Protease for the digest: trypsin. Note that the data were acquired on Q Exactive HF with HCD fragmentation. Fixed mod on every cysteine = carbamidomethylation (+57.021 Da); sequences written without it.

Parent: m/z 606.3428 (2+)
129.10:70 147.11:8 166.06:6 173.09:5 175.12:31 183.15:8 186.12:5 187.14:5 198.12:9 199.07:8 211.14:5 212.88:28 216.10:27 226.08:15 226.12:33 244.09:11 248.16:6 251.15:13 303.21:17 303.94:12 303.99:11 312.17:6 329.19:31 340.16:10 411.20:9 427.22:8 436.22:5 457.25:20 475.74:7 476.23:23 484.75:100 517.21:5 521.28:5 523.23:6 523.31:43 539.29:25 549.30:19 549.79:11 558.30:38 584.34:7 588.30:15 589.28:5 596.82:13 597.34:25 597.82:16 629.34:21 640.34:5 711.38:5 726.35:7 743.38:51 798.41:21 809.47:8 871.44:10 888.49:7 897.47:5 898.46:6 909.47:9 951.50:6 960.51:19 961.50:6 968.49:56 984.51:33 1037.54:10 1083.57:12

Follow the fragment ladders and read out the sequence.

The uncharged mass of the precursor at m/z 606.3428 (2+) is 1210.671 Da.

Stepping through the y ions from the C-terminus, beginning from water plus a proton (19.018):
y1 147.11: +128.09 = K
y2 248.16: +101.05 = T
y(n) 539.29: +291.13 = a gap (could be Q + Y, in either order)
y(n) 640.34: +101.05 = T
y(n) 711.38: +71.04 = A
y(n) 798.41: +87.03 = S
y(n) 897.47: +99.06 = V
y(n) 984.51: +87.04 = S
y(n) 1083.57: +99.06 = V
Beyond the last y ion, up to the whole peptide (MH+): 128.11 = K

Sequence with mass gaps: KVSVSAT{291.13}TK.

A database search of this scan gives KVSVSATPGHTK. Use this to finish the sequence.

291.13: PGH, 291.133 by calculation
Whole peptide: calculated 1210.667 Da, measured 1210.671.

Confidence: very strong, 99%
Assigned peaks:
129.10  y1-H2O
984.51  y10
597.34  precursor-H2O(2+)
539.29  y5
798.41  y8
597.82  precursor-NH3(2+)
1083.57  y11
147.11  y1
248.16  y2
711.38  y7
211.14  b2-NH3
521.28  y5-H2O
897.47  y9
640.34  y6
Apparently also in the isolation window: NEPQNATGAPGR [z=2] - y1 175.12, b2 244.09, y3 329.19, y5 457.25, y6 558.30, y7 629.34, y8 743.38, y9 871.44, y10 968.49